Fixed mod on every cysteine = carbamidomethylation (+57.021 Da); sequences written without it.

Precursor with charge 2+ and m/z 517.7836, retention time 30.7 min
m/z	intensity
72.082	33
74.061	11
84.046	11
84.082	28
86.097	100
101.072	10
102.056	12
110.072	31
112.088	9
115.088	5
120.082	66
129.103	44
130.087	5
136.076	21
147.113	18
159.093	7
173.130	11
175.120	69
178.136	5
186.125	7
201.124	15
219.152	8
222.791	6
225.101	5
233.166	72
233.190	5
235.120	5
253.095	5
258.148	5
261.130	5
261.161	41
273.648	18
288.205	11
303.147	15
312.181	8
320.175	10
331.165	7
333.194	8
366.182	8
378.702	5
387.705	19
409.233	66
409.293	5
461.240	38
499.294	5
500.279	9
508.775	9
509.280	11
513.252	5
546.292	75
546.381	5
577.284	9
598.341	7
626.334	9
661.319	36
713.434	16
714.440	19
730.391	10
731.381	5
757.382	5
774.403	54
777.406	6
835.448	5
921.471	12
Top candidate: LFLDHPHR - 99%
Mods: none
Explained intensity: 65%
Bonds covered: 7 of 7
Organism: Homo sapiens
Order not fixed by the main ion series: none
Ion assignments:
175.120 y1
312.181 y2
409.233 y3
546.292 y4
273.648 y4²⁺
661.319 y5
331.165 y5²⁺
774.403 y6
387.705 y6²⁺
921.471 y7
461.240 y7²⁺
261.161 b2
626.334 b5
757.382 y6-NH3
378.702 y6-H2O²⁺
233.166 a2
598.341 a5
508.775 precursor-H2O²⁺
225.101 internal DH-CO
235.120 internal HP
253.095 internal DH
86.097 imm L/I
110.072 imm H
112.088 imm R-NH3
120.082 imm F
509.280 precursor-H2O²⁺+i

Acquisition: The sample under study is from Homo sapiens. Enzyme used for proteolysis: trypsin. Spectra from Orbitrap Fusion, fragmentation method HCD.